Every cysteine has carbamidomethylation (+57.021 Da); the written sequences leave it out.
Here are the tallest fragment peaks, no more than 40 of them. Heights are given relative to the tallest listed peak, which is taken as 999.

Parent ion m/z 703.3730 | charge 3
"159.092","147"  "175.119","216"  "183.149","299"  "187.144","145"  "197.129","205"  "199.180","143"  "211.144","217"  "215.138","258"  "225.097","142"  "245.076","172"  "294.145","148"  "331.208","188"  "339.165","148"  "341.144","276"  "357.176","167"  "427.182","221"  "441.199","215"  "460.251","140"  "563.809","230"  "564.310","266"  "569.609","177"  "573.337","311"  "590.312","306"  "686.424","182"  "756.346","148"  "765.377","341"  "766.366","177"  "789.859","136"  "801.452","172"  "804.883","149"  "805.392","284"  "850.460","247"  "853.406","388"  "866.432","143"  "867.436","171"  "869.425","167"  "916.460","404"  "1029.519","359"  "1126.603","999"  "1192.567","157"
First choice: EINMPNGLLPLDDILEVGR
Assignment confidence: almost certain
Calculated monoisotopic mass: 2107.0983 Da
Error: -0.6 ppm
Share of listed intensity explained: 45%
Backbone bonds with an ion: 11 of 18
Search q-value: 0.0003
Observed mass: 2107.097 Da
Explained peaks: 175.119 is y1, 215.138 is a2, 331.208 is y3, 339.165 is b3-H2O, 357.176 is b3, 441.199 is PLDD internal, 460.251 is y4, 563.809 is y10 2+, 564.310 is y10 2+ iso1, 573.337 is y5, 686.424 is y6, 756.346 is b7, 801.452 is y7, 869.425 is b8, 916.460 is y8, 1126.603 is y10

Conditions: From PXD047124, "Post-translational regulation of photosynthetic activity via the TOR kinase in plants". The biological source of the sample is Nicotiana benthamiana. Sample conditions: material: leaf; treatment: biotin labelling; extract: streptavidin enrichment of biotinylated proteins. Proteins were cut into peptides with trypsin. Mass spectrometer Q Exactive, fragmentation HCD.